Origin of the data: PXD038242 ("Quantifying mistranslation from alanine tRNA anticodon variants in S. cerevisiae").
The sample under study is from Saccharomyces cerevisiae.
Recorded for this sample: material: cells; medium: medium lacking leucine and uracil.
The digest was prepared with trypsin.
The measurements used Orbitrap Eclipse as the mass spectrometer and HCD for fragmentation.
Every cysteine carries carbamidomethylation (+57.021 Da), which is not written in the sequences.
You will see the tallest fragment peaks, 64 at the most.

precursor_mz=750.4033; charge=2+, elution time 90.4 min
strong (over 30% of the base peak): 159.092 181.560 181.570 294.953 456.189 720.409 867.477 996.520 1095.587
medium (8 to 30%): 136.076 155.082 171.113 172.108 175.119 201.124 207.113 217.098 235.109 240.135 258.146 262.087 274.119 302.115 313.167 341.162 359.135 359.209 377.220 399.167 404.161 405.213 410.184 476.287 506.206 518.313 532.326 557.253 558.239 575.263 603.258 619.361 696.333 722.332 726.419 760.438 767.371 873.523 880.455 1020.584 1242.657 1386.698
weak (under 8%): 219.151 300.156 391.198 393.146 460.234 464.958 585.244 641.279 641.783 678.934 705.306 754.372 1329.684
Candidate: LGSFVEFTTMVLR (near certain)
Modified residues: none
Formula: C69H110N16O19S
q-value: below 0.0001
Taxon: Saccharomyces cerevisiae
Annotation:
m/z 171.113: b2
m/z 175.119: y1
m/z 240.135: b3-H2O
m/z 258.146: b3
m/z 377.220: a4
m/z 391.198: int GSFV
m/z 405.213: b4
m/z 518.313: y4
m/z 619.361: y5
m/z 720.409: y6
m/z 867.477: y7
m/z 996.520: y8
m/z 1095.587: y9
m/z 1242.657: y10
m/z 1329.684: y11
m/z 1386.698: y12
Further peaks fit a co-eluting peptide: AFNM[Oxidation]FILDPIFR/2 at m/z 750.39, with y4 532.326, y6 760.438, y7 873.523, y8 1020.584